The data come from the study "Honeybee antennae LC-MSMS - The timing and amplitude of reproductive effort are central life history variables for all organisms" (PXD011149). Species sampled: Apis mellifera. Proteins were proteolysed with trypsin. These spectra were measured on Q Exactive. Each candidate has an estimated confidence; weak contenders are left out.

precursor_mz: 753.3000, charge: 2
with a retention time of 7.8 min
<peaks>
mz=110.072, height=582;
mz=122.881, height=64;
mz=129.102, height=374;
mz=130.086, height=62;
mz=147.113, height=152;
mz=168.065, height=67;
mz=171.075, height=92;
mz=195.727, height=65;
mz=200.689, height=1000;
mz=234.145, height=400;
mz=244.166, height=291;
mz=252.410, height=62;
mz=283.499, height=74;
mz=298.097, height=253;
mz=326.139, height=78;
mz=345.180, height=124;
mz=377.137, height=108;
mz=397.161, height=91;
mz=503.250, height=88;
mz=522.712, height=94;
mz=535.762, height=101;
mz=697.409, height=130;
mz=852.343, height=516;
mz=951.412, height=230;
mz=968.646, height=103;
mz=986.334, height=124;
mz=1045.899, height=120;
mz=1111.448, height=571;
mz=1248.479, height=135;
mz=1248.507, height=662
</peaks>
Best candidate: C[Carbamidomethyl]PHC[Carbamidomethyl]VSGNC[Carbamidomethyl]AESK
Confidence: almost certain, 99%
PTMs: carbamidomethylation on C1, carbamidomethylation on C4 and carbamidomethylation on C9 | Monoisotopic mass: 1504.5857 Da | Error: -0.2 ppm | Bonds covered: 6 of 12 | Species: Apis mellifera
Peaks accounted for:
<peaks>
mz=110.072, height=582, annotation=Imm-H;
mz=122.881, height=64, annotation=?;
mz=129.102, height=374, annotation=y1-H2O;
mz=130.086, height=62, annotation=y1-NH3;
mz=147.113, height=152, annotation=y1;
mz=168.065, height=67, annotation=?;
mz=171.075, height=92, annotation=?;
mz=195.727, height=65, annotation=?;
mz=200.689, height=1000, annotation=?;
mz=234.145, height=400, annotation=y2;
mz=244.166, height=291, annotation=?;
mz=252.410, height=62, annotation=?;
mz=283.499, height=74, annotation=?;
mz=298.097, height=253, annotation=internal HC[Carbamidomethyl];
mz=326.139, height=78, annotation=?;
mz=345.180, height=124, annotation=y3-H2O;
mz=377.137, height=108, annotation=b3-H2O;
mz=397.161, height=91, annotation=?;
mz=503.250, height=88, annotation=?;
mz=522.712, height=94, annotation=?;
mz=535.762, height=101, annotation=?;
mz=697.409, height=130, annotation=?;
mz=852.343, height=516, annotation=y8;
mz=951.412, height=230, annotation=y9;
mz=968.646, height=103, annotation=?;
mz=986.334, height=124, annotation=?;
mz=1045.899, height=120, annotation=?;
mz=1111.448, height=571, annotation=y10;
mz=1248.479, height=135, annotation=?;
mz=1248.507, height=662, annotation=y11
</peaks>